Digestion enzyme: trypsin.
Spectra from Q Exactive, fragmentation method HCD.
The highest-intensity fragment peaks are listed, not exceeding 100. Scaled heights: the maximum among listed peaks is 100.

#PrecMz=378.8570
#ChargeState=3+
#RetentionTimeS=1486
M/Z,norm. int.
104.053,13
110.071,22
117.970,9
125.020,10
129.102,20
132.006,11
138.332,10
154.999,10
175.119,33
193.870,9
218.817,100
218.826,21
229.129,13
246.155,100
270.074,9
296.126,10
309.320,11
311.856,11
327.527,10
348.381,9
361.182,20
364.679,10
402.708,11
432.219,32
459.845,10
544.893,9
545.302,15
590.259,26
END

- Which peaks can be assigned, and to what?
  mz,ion
175.119,y1
246.155,y2
361.182,y3
432.219,y4
545.302,y5
590.259,b6
229.129,y2-NH3
104.053,imm. M

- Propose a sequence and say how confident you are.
  SKADGMIADAR [secure, 99%]